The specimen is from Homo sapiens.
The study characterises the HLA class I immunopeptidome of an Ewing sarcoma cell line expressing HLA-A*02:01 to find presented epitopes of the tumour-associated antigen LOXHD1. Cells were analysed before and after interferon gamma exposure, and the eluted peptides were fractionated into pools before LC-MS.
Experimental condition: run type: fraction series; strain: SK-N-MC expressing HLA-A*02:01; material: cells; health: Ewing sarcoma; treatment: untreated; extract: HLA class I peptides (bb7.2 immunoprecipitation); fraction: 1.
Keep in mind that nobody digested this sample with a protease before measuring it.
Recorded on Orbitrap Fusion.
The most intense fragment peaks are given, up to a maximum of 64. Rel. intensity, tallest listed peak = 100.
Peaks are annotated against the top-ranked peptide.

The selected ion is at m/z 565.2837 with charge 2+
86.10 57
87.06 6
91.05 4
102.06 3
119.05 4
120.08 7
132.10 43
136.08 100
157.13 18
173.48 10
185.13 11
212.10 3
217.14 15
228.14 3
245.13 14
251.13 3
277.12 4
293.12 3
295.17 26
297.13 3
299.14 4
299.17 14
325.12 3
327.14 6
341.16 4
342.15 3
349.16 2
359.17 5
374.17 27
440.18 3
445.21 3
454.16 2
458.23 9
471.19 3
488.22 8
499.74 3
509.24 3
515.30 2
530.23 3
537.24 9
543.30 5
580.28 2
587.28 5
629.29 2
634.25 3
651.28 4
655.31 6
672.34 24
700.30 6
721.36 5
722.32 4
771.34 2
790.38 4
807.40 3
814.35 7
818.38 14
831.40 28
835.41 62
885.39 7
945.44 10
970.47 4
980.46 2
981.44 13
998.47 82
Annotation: 132.10 y1 +I, 295.17 y2 +Y, 458.23 y3 +Y, 587.28 y4 +E, 831.40 y6 +PF, 945.44 y7 +N, 185.13 b2 +AL, 299.17 b3 +N, 543.30 b5 +PF, 672.34 b6 +E, 835.41 b7 +Y, 998.47 b8 +Y, 655.31 b6-NH3, 818.38 b7-NH3, 980.46 b8-H2O, 981.44 b8-NH3, 157.13 a2, 515.30 a5, 970.47 a8, 212.10 int NP, 217.14 int PF-CO, 228.14 int LN, 245.13 int PF, 277.12 int FE, 293.12 int EY, 299.14 int YY-CO, 327.14 int YY, 359.17 int NPF, 374.17 int PFE, 440.18 int FEY, 488.22 int NPFE, 537.24 int PFEY, 700.30 int PFEYY, 86.10 L/I immonium, 87.06 N immonium, 102.06 E immonium, 120.08 F immonium, 136.08 Y immonium
Match: ALNPFEYYI 0.99
Mods: none
Formula: C56H76N10O15
Precursor error: +3.3 ppm
Matched intensity: 87%
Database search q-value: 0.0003
Protein's organism: Homo sapiens
Stretches of unproven order: A1-L2, P4-F5